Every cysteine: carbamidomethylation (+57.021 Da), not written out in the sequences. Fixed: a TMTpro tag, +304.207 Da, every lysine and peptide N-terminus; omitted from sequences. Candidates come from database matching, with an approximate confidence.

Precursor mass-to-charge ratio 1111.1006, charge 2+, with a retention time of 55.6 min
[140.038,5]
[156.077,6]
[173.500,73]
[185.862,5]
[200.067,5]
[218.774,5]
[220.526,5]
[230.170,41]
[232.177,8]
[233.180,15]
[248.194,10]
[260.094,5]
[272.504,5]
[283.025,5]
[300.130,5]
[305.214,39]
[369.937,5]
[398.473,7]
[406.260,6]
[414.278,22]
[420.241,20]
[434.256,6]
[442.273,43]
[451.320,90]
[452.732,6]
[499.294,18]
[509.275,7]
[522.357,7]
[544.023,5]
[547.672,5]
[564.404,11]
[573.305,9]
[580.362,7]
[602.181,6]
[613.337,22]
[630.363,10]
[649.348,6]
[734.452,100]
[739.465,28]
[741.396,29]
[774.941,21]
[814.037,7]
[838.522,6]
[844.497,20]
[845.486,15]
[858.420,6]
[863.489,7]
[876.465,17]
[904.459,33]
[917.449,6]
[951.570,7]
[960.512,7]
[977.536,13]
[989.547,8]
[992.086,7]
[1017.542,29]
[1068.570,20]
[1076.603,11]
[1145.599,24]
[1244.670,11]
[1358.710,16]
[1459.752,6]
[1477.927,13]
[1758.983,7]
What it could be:
* HGNQYIQVNEPWK 0.99
PTMs: only the fixed ones
Molecular formula: C89[13C]14H155N23[15N]4O27
Precursor mass error: -3.2 ppm
Backbone bonds with an ion: 11 of 12
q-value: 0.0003
Species: Rattus norvegicus
Observed mass: 2220.187 Da
Peaks accounted for: 300.130 int GNQ, 305.214 intact tag, 414.278 a1, 442.273 b1, 451.320 y1, 499.294 b2, 509.275 b6^2, 573.305 b7^2, 613.337 b3, 734.452 y3, 741.396 b4, 845.486 y4-H2O, 863.489 y4, 876.465 a5, 904.459 b5, 960.512 y5-NH3, 977.536 y5, 989.547 a6, 1017.542 b6, 1076.603 y6, 1145.599 b7, 1244.670 b8, 1358.710 b9

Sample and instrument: The sample material stems from Rattus norvegicus. Sample conditions: material: whole brain. Protease used: trypsin. The instrument in this experiment was Orbitrap Fusion; ions were fragmented by HCD.